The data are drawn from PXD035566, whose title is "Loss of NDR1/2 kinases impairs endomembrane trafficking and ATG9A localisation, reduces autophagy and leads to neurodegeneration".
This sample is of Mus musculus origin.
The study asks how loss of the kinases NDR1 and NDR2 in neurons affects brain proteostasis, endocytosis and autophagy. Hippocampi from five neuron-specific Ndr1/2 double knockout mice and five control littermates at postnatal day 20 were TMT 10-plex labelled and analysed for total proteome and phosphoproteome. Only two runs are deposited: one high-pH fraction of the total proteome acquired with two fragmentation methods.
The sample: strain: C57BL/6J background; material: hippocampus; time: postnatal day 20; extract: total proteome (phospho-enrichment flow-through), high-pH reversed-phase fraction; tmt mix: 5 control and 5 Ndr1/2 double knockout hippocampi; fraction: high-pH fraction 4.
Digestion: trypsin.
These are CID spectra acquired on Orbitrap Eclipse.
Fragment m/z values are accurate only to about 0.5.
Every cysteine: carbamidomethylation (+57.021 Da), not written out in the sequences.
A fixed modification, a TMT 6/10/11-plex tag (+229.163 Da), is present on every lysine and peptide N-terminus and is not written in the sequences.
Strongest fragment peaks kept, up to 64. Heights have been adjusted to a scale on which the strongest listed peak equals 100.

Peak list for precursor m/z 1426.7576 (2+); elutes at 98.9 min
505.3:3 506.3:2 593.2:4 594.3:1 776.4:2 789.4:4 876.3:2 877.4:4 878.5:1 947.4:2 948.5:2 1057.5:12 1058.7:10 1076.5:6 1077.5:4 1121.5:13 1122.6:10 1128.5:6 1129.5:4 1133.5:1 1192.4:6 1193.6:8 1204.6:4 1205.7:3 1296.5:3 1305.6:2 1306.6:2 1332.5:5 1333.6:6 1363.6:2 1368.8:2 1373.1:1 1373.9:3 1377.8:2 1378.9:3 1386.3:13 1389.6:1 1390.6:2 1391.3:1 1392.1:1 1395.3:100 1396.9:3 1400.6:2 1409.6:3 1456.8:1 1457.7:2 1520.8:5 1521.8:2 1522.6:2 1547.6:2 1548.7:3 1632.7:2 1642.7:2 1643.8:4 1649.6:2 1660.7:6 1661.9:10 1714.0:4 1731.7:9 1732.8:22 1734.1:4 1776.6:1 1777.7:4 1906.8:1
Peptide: YLSPVSAEGAQGGTIAPM(+15.99)TGTIEK
Chance of being right: 99%
Mods: oxidation on M18; Molecular formula: C119[13C]8H208N28[15N]2O41S; Theoretical neutral mass: 2851.5043 Da; Error: -1.3 ppm; Bonds covered: 13 of 23; Source protein: Methylcrotonoyl-CoA carboxylase subunit alpha, mitochondrial (Mccc1, Q99MR8); Observed mass: 2851.501 Da; Order not fixed by the main ion series: Y1-S3, P4-V5, S6-A7, G12-T14, P17-M18, G20-I22, E23-K24
Matched peaks:
505.3 3 y2+
506.3 2 none
593.2 4 b3+
594.3 1 b3+ iso1
776.4 2 y5+
789.4 4 b5+
876.3 2 none
877.4 4 y6+
878.5 1 y6+ iso1
947.4 2 b7+
948.5 2 b7+ iso1
1057.5 12 none
1058.7 10 none
1076.5 6 b8+
1077.5 4 b8+ iso1
1121.5 13 y8+
1122.6 10 y8+ iso1
1128.5 6 none
1129.5 4 none
1133.5 1 b9+
1192.4 6 y9+
1193.6 8 none
1204.6 4 b10+
1205.7 3 b10+ iso1
1296.5 3 none
1305.6 2 y10+
1306.6 2 y10+ iso1
1332.5 5 b11+
1333.6 6 b11+ iso1
1363.6 2 none
1368.8 2 none
1373.1 1 none
1373.9 3 none
1377.8 2 none
1378.9 3 none
1386.3 13 none
1389.6 1 none
1390.6 2 none
1391.3 1 none
1392.1 1 none
1395.3 100 none
1396.9 3 none
1400.6 2 none
1409.6 3 none
1456.8 1 none
1457.7 2 none
1520.8 5 y13+
1521.8 2 y13+ iso1
1522.6 2 none
1547.6 2 b14+
1548.7 3 none
1632.7 2 none
1642.7 2 none
1643.8 4 b15-NH3+
1649.6 2 none
1660.7 6 b15+
1661.9 10 none
1714.0 4 none
1731.7 9 b16+
1732.8 22 none
1734.1 4 none
1776.6 1 none
1777.7 4 none
1906.8 1 none